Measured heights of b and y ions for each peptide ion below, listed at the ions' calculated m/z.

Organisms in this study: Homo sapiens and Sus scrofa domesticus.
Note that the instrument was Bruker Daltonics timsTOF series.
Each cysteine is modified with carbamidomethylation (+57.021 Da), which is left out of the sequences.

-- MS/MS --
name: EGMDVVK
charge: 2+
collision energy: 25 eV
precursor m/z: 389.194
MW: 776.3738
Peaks
1. 246.181: 28 (y(2))
2. 345.250: 77 (y(3))
3. 460.277: 100 (y(4))
4. 532.207: 32 (b(5))
5. 591.317: 43 (y(5))
6. 648.339: 45 (y(6))

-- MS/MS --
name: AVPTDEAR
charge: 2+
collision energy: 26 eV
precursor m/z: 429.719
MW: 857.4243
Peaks
1. 246.156: 30 (y(2))
2. 375.199: 26 (y(3))
3. 490.226: 23 (y(4))
4. 591.273: 100 (y(5))
5. 688.326: 43 (y(6))

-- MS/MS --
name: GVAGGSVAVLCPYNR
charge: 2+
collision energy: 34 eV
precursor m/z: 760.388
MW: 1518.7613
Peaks
1. 342.177: 42 (b(5))
2. 429.209: 46 (b(6))
3. 528.278: 30 (b(7))
4. 549.278: 100 (y(4))
5. 599.315: 51 (b(8))
6. 698.383: 59 (b(9))
7. 709.309: 93 (y(5))
8. 811.467: 5 (b(10))
9. 822.393: 75 (y(6))
10. 921.461: 34 (y(7))
11. 971.498: 32 (b(11))
12. 992.498: 47 (y(8))
13. 1091.567: 23 (y(9))
14. 1178.599: 24 (y(10))
15. 1235.620: 18 (y(11))
16. 1292.642: 17 (y(12))

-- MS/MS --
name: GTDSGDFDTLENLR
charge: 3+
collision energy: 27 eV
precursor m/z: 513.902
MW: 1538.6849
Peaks
1. 361.135: 80 (b(4))
2. 402.246: 64 (y(3))
3. 531.289: 100 (y(4))
4. 533.184: 65 (b(6))
5. 644.373: 83 (y(5))
6. 680.252: 38 (b(7))
7. 745.420: 39 (y(6))
8. 795.279: 26 (b(8))
9. 860.447: 38 (y(7))
10. 896.327: 44 (b(9))
11. 1007.516: 7 (y(8))
12. 1009.411: 21 (b(10))

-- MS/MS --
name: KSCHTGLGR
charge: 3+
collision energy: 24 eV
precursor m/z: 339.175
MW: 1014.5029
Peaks
1. 232.140: 19 (y(2))
2. 307.639: 21 (b(5)^2)
3. 320.680: 22 (y(6)^2)
4. 345.224: 62 (y(3))
5. 400.695: 26 (y(7)^2)
6. 402.246: 25 (y(4))
7. 444.211: 17 (y(8)^2)
8. 503.294: 100 (y(5))
9. 513.224: 16 (b(4))
10. 640.353: 44 (y(6))
11. 671.293: 9 (b(6))
12. 800.383: 13 (y(7))

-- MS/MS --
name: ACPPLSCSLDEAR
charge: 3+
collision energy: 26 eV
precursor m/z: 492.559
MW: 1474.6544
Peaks
1. 375.199: 40 (y(3))
2. 426.181: 30 (b(4))
3. 469.206: 57 (y(8)^2)
4. 490.226: 65 (y(4))
5. 574.274: 17 (y(10)^2)
6. 603.310: 100 (y(5))
7. 622.801: 51 (y(11)^2)
8. 626.297: 22 (b(6))
9. 690.342: 45 (y(6))
10. 850.372: 6 (y(7))
11. 873.359: 24 (b(8))
12. 937.404: 8 (y(8))

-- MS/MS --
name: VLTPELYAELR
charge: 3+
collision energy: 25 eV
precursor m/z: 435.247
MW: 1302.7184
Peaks
1. 288.203: 40 (y(2))
2. 411.260: 58 (b(4))
3. 417.246: 45 (y(3))
4. 488.283: 100 (y(4))
5. 495.766: 48 (y(8)^2)
6. 540.303: 41 (b(5))
7. 651.346: 38 (y(5))
8. 653.387: 25 (b(6))
9. 764.430: 62 (y(6))
10. 816.450: 28 (b(7))
11. 893.473: 42 (y(7))
12. 990.525: 13 (y(8))

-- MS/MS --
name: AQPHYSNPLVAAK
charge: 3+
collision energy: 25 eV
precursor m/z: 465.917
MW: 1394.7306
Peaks
1. 289.187: 36 (y(3))
2. 299.700: 96 (y(6)^2)
3. 388.255: 100 (y(4))
4. 448.206: 18 (b(8)^2)
5. 501.340: 56 (y(5))
6. 550.298: 70 (y(10)^2)
7. 598.392: 39 (y(6))
8. 598.825: 49 (y(11)^2)
9. 684.310: 23 (b(6))
10. 798.353: 36 (b(7))
11. 962.531: 55 (y(9))

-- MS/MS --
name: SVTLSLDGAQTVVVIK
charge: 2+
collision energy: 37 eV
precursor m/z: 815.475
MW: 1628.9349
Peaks
1. 288.155: 68 (b(3))
2. 359.265: 70 (y(3))
3. 401.239: 63 (b(4))
4. 458.334: 56 (y(4))
5. 488.271: 54 (b(5))
6. 658.450: 58 (y(6))
7. 716.383: 93 (b(7))
8. 773.404: 58 (b(8))
9. 786.508: 62 (y(7))
10. 844.441: 48 (b(9))
11. 857.545: 72 (y(8))
12. 914.567: 100 (y(9))
13. 1029.594: 88 (y(10))
14. 1142.678: 47 (y(11))
15. 1172.616: 51 (b(12))
16. 1229.710: 42 (y(12))

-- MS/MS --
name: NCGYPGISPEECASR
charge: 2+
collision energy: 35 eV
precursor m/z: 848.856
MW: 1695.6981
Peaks
1. 275.081: 5 (b(2))
2. 332.102: 39 (b(3))
3. 493.219: 37 (y(4))
4. 495.166: 100 (b(4))
5. 622.261: 25 (y(5))
6. 751.304: 22 (y(6))
7. 762.324: 22 (b(7))
8. 848.357: 27 (y(7))
9. 849.356: 54 (b(8))
10. 935.389: 29 (y(8))
11. 1048.473: 19 (y(9))
12. 1105.494: 26 (y(10))
13. 1202.547: 26 (y(11))
14. 1365.610: 14 (y(12))
15. 1422.632: 26 (y(13))

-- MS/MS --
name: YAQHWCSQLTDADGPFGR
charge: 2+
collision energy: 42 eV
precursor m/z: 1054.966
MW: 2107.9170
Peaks
1. 232.140: 45 (y(2))
2. 500.225: 100 (b(4))
3. 533.283: 68 (y(5))
4. 686.305: 74 (b(5))
5. 719.347: 21 (y(7))
6. 935.422: 54 (y(9))
7. 1174.510: 60 (b(9))
8. 1423.627: 55 (y(13))

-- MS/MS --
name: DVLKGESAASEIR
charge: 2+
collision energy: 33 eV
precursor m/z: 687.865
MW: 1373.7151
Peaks
1. 288.203: 100 (y(2))
2. 504.278: 80 (y(4))
3. 575.315: 93 (y(5))
4. 642.346: 84 (b(6))
5. 646.352: 85 (y(6))
6. 733.384: 67 (y(7))
7. 862.427: 97 (y(8))
8. 919.448: 90 (y(9))
9. 1047.543: 43 (y(10))
10. 1160.627: 79 (y(11))

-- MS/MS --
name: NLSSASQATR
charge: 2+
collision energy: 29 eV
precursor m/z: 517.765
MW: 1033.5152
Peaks
1. 228.134: 88 (b(2))
2. 276.167: 100 (y(2))
3. 315.166: 98 (b(3))
4. 475.262: 35 (y(4))
5. 720.363: 68 (y(7))
6. 759.363: 71 (b(8))
7. 807.396: 39 (y(8))
8. 920.480: 65 (y(9))